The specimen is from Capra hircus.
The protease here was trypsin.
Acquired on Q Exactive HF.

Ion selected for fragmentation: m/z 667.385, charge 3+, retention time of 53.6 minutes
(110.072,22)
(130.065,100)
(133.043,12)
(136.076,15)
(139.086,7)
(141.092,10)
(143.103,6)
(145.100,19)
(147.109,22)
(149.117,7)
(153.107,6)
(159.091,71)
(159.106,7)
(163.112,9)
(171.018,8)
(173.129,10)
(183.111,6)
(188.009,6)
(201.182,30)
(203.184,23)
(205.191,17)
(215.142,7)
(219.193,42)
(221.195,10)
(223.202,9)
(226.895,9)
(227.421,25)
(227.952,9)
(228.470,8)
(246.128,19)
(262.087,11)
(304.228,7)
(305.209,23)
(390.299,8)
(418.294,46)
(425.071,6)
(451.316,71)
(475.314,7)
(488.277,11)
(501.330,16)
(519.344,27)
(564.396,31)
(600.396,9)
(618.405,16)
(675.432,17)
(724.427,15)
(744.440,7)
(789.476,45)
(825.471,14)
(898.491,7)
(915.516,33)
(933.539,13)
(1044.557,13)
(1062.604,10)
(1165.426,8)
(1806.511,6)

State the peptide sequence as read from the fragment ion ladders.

Precursor (3+) at m/z 667.385: neutral mass 1999.133 Da.

Starting from water plus a proton (19.018), the y series reads from the C-terminus:
y1 451.316: +432.298 = K(+304.21)
y2 564.396: +113.080 = L/I
y3 724.427: +160.031 = C(+57.02)
y4 825.471: +101.044 = T
Delta (MH+ - last y): 1174.67 = a stretch of undetermined residues

Reading from the N-terminal end, the b series starts at a proton (1.007):
b1 418.294: +417.287 = L/I with the terminal +304.21
b2 519.344: +101.050 = T
b3 618.405: +99.061 = V
b4 675.432: +57.027 = G
b5 789.476: +114.044 = N
b7 1062.604: +273.128 = a gap that fits C(+57.02) + L/I, or S + W (order open)

The complement of y 825.471 lies 113.07 from b 1062.604: L/I

Result: (itraq8)-LTVGN[273.128]LTC(cam)LK(itraq8), incomplete where a mass is shown. L is written for L/I.

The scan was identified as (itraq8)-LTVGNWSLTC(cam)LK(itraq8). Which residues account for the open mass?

WS weighs 273.111, for the gap of 273.128.
Whole peptide: calculated 1999.139 Da, measured 1999.133.

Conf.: 99%
Annotation: {"y1+": 451.316, "imm W": 159.091, "b1+": 418.294, "b5+": 789.476, "y2+": 564.396, "b2+": 519.344, "cleaved tag": 305.209, "b4+": 675.432, "b2-H2O+": 501.330, "b3+": 618.405, "y3+": 724.427, "y4+": 825.471, "b7-H2O+": 1044.557, "imm C(cam)": 133.043, "b7+": 1062.604, "b3-H2O+": 600.396, "a1+": 390.299}